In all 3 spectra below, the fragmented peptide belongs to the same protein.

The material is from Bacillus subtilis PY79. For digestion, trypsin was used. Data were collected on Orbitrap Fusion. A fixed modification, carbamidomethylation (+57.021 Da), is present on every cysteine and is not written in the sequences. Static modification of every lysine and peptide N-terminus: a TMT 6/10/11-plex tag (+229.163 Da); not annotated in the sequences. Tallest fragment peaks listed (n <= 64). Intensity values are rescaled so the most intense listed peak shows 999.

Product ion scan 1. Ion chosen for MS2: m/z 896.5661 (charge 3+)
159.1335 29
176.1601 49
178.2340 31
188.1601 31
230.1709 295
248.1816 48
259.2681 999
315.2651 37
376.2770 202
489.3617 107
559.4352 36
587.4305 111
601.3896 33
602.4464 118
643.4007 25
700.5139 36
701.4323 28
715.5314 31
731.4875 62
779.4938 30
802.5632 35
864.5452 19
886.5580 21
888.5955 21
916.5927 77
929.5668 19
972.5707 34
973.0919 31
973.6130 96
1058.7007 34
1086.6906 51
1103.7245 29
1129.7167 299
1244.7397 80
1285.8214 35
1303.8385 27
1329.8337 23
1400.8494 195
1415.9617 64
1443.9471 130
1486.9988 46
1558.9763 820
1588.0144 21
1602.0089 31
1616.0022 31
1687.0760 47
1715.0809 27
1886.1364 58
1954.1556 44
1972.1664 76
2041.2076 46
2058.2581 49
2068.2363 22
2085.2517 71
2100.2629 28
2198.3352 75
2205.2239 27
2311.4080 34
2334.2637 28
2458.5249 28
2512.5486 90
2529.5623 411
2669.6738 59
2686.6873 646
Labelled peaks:
376.2770  y1 +K
489.3617  y2 +I
602.4464  y3 +L
715.5314  y4 +I
802.5632  y5 +S
1129.7167  y9
1244.7397  y10 +N(+0.98)
1602.0089  y11 +K
587.4305  b1 +K
700.5139  b2 +L
916.5927  b4 +SE
973.6130  b5 +G
1086.6906  b6 +I
1443.9471  b7 +K
1558.9763  b8 +N(+0.98)
1616.0022  b9 +G
1715.0809  b10 +V
886.5580  b11++ +G
1886.1364  b12 +N
2068.2363  b14-H2O
559.4352  a1
888.5955  a4
1058.7007  a6
1415.9617  a7
1588.0144  a9
1687.0760  a10
643.4007  internal GIKN(+0.98)
230.1709  cleaved tag
Proposed peptides: {"KLSEGIKN(+0.98)GVGNSILIK": 0.98}

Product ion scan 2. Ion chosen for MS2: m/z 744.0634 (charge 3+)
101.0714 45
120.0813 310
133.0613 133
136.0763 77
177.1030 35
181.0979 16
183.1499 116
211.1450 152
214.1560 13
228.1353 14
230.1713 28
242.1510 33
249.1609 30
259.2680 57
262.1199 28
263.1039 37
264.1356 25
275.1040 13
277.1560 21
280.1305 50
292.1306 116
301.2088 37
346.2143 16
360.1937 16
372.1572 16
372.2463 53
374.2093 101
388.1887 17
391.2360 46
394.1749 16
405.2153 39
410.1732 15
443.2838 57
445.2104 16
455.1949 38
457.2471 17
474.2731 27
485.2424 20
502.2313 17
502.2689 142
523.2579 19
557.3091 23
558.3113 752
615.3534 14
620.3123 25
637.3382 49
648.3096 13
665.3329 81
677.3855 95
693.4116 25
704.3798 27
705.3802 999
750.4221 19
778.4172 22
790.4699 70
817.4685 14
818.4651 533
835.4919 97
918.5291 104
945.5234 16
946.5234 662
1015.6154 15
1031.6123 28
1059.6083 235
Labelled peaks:
133.0613  y1 +N
280.1305  y2 +F
394.1749  y4 +GG
301.2088  b1 +A
372.2463  b2 +A
443.2838  b3 +A
558.3113  b4 +D
705.3802  b5 +F
818.4651  b6 +L
946.5234  b7 +Q
1059.6083  b8 +I
262.1199  y2-H2O
263.1039  y2-NH3
677.3855  a5
790.4699  a6
918.5291  a7
1031.6123  a8
183.1499  internal IP-CO
211.1450  internal IP
214.1560  internal LQ-CO
228.1353  internal LGG
242.1510  internal LQ
249.1609  internal LY-CO
264.1356  internal YQ-CO
277.1560  internal LY
292.1306  internal YQ
374.2093  internal PLY
405.2153  internal LYQ
455.1949  internal YQY
502.2689  internal PLYQ
665.3329  internal PLYQY
778.4172  internal PLYQYL
101.0714  immonium Q
120.0813  immonium F
136.0763  immonium Y
230.1713  cleaved tag
Proposed peptides: {"AAADFLQIPLYQYLGGFN": 0.99}

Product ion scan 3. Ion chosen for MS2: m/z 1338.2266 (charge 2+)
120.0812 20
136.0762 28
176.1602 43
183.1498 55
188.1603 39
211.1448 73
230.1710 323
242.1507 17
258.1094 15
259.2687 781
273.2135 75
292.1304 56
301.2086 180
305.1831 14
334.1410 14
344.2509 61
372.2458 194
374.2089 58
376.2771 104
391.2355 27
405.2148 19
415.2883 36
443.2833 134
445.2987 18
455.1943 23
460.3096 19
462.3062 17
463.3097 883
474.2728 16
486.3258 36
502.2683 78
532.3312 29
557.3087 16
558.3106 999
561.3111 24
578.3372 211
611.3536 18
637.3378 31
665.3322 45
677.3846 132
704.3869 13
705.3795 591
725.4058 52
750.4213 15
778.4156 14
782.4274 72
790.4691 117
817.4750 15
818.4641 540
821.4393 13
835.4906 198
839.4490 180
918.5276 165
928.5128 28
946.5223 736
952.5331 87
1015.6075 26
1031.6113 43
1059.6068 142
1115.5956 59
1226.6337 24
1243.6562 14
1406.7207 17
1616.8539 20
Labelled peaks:
376.2771  y1 +K
463.3097  y2 +S
578.3372  y3 +N(+0.98)
725.4058  y4 +F
782.4274  y5 +G
839.4490  y6 +G
952.5331  y7 +L
1115.5956  y8 +Y
1243.6562  y9 +Q
1406.7207  y10 +Y
1616.8539  y12 +PL
301.2086  b1 +A
372.2458  b2 +A
443.2833  b3 +A
558.3106  b4 +D
705.3795  b5 +F
818.4641  b6 +L
946.5223  b7 +Q
1059.6068  b8 +I
445.2987  y2-H2O
561.3111  y3-NH3
821.4393  y6-H2O
1226.6337  y9-NH3
928.5128  b7-H2O
273.2135  a1
344.2509  a2
415.2883  a3
677.3846  a5
790.4691  a6
918.5276  a7
1031.6113  a8
183.1498  internal IP-CO
211.1448  internal IP
242.1507  internal LQ
258.1094  internal AAD
292.1304  internal YQ
334.1410  internal ADF
374.2089  internal PLY
405.2148  internal LYQ
455.1943  internal YQY
502.2683  internal PLYQ
665.3322  internal PLYQY
778.4156  internal PLYQYL
120.0812  immonium F
136.0762  immonium Y
230.1710  cleaved tag
Proposed peptides: {"AAADFLQIPLYQYLGGFN(+0.98)SK": 0.99}

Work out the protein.
Enolase (eno, P37869).

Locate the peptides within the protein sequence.
AAADFLQIPLYQYLGGFN (121-138), AAADFLQIPLYQYLGGFNSK (121-140), KLSEGIKNGVGNSILIK (323-339).

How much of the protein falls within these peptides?
They account for 37 of the protein's 430 residues (9%).